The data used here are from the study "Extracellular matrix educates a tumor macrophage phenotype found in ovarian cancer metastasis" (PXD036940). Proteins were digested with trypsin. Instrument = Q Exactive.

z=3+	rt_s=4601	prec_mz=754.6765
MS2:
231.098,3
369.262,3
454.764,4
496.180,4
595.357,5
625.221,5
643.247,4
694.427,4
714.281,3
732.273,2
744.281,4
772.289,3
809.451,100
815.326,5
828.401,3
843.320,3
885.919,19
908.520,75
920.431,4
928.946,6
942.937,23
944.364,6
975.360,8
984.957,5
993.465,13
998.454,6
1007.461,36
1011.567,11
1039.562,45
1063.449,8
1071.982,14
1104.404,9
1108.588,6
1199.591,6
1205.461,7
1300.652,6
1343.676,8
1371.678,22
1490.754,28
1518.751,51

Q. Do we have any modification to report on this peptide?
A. Yes; carbamidomethylation on C10.

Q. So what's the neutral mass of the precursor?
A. The value is 2261.008 Da, the product of (m/z − 1.00728) and 3.

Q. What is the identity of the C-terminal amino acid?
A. Threonine (T).

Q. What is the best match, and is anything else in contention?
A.
* LVRPEVDVMC[+57.0215]TAFHDNEET, secure

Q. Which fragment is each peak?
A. 231.098 [y(2)-H2O], 369.262 [b(3)], 454.764 [b(8)++], 496.180 [int HDNE], 595.357 [b(5)], 694.427 [b(6)], 744.281 [y(6)], 809.451 [b(7)], 828.401 [b(14)++], 885.919 [b(15)++], 908.520 [b(8)], 942.937 [b(16)++], 998.454 [b(17)-H2O++], 1007.461 [b(17)++], 1011.567 [a(9)], 1039.562 [b(9)], 1071.982 [b(18)++], 1199.591 [b(10)], 1205.461 [y(10)-H2O], 1300.652 [b(11)], 1343.676 [a(12)], 1371.678 [b(12)], 1490.754 [a(13)], 1518.751 [b(13)]

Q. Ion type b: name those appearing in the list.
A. b3, b5, b6, b7, b8, b9, b10, b11, b12, b13, b14, b15, b16, b17 and b18.

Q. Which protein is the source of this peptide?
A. Albumin (ALB, P02768), residues 139 to 157.

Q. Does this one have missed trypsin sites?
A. None present.